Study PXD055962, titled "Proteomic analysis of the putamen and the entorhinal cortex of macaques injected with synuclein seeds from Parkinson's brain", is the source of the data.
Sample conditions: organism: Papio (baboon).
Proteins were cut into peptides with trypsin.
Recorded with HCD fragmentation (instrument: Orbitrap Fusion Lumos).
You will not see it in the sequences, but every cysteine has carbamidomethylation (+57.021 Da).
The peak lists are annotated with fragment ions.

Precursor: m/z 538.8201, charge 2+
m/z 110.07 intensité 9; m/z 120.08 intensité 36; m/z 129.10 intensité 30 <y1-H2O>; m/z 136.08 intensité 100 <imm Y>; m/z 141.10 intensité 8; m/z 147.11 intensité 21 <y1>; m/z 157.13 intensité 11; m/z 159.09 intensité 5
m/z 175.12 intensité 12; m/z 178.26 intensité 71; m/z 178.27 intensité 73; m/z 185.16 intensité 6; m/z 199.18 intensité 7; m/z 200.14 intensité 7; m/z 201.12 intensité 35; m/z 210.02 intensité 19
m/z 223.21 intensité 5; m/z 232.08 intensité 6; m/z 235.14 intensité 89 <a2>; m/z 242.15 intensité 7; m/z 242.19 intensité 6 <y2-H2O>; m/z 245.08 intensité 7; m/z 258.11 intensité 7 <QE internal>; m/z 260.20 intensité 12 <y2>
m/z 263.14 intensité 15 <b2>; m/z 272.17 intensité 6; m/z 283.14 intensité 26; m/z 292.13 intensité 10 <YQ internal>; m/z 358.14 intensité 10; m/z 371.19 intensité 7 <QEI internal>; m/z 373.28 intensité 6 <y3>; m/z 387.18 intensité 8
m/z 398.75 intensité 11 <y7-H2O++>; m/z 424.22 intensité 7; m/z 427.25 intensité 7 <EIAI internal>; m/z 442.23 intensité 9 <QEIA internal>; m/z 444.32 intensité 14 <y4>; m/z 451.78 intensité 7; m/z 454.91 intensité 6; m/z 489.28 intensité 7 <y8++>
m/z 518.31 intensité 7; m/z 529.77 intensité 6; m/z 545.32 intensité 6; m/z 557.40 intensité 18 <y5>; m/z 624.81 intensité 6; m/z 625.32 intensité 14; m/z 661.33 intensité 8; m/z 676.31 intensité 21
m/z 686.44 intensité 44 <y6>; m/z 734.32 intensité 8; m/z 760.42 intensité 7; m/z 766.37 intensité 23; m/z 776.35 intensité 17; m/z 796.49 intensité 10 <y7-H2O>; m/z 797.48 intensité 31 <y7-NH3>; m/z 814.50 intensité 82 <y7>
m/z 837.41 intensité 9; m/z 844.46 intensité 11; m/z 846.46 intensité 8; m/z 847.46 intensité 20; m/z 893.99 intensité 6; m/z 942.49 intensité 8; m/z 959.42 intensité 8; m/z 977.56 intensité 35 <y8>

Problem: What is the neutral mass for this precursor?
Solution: With 1.00728 as the proton mass, (m/z − 1.00728) × 2 = 1075.626 Da.

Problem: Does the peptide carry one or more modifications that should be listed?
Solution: No modification to report.

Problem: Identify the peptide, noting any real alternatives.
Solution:
* VYQEIAILK, probability 99%